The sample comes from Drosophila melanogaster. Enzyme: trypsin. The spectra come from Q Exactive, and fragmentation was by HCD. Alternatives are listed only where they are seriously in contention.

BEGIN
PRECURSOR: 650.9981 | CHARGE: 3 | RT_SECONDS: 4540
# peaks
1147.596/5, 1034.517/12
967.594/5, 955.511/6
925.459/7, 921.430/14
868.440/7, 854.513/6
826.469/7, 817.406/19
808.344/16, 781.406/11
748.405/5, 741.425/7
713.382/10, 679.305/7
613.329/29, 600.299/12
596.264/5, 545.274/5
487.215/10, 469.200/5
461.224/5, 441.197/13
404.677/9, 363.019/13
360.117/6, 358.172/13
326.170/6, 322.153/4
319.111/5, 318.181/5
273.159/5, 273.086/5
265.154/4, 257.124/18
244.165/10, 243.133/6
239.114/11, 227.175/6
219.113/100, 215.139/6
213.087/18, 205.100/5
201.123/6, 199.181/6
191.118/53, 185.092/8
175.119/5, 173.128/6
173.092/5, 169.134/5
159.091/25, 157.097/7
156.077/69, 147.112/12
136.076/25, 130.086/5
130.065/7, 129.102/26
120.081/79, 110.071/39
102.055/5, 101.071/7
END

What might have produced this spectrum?
FAVPDLDTHEIIIETTH 0.99

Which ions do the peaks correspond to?
156.08: y1, 257.12: y2, 358.17: y3, 487.22: y4, 600.30: y5, 713.38: y6, 826.47: y7, 955.51: y8, 817.41: y14++, 545.27: y14+++, 219.11: b2, 318.18: b3, 239.11: y2-H2O, 469.20: y4-H2O, 191.12: a2, 185.09: int(PD-CO), 199.18: int(II-CO), 213.09: int(PD), 215.14: int(EI-CO), 227.18: int(II), 243.13: int(EI), 326.17: int(PDL), 441.20: int(PDLD), 679.31: int(PDLDTH), 102.06: immonium E, 110.07: immonium H, 120.08: immonium F